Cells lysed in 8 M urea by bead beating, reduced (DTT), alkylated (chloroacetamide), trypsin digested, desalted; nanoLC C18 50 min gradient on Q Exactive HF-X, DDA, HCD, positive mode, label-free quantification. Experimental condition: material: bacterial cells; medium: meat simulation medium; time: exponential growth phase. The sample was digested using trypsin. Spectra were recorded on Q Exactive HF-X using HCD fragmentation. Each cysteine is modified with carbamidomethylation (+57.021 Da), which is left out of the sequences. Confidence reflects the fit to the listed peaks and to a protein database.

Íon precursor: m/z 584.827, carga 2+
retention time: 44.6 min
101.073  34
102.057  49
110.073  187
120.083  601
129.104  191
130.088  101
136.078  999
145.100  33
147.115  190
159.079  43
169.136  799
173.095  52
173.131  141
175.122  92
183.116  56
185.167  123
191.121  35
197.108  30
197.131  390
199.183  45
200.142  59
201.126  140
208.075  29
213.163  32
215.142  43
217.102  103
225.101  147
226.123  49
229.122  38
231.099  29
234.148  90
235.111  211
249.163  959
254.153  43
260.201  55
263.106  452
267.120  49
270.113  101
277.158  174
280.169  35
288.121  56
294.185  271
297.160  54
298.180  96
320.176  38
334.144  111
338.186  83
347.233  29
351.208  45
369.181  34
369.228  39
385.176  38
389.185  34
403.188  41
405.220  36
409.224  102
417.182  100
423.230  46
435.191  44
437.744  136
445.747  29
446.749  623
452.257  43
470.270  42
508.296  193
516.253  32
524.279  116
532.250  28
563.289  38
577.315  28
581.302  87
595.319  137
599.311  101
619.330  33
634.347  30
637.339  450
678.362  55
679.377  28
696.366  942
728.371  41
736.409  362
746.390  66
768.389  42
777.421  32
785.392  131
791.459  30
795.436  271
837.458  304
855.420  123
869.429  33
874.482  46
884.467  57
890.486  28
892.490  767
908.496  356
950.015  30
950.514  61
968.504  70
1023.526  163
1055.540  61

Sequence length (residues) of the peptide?
A total of 10 residues.

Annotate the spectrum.
102.057 -> Imm-E | 120.083 -> Imm-F | 129.104 -> y1-H2O | 130.088 -> y1-NH3 | 136.078 -> Imm-Y | 145.100 -> TA-CO internal | 147.115 -> y1 | 169.136 -> PV-CO internal | 173.095 -> TA internal | 173.131 -> VT-CO internal | 183.116 -> VT-H2O internal | 197.131 -> PV internal | 201.126 -> VT internal | 231.099 -> TE internal | 249.163 -> a2 | 277.158 -> b2 | 280.169 -> PVT-H2O internal | 294.185 -> y2 | 298.180 -> PVT internal | 403.188 -> TATE internal | 405.220 -> y3-H2O | 423.230 -> y3 | 437.744 -> y8-H2O++ | 446.749 -> y8++ | 470.270 -> PVTAT internal | 524.279 -> y4 | 595.319 -> y5 | 599.311 -> PVTATE internal | 678.362 -> y6-H2O | 696.366 -> y6 | 777.421 -> y7-H2O | 795.436 -> y7 | 874.482 -> y8-H2O | 892.490 -> y8

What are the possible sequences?
LYPVTATEFK
ID confidence: almost certain
Likely interfering peptide: FDATVEVAYR [z=2] - 175.122 -> y1 | 263.106 -> b2 | 334.144 -> b3 | 338.186 -> y2 | 409.224 -> y3 | 435.191 -> b4 | 508.296 -> y4 | 637.339 -> y5 | 736.409 -> y6 | 837.458 -> y7 | 908.496 -> y8 | 1023.526 -> y9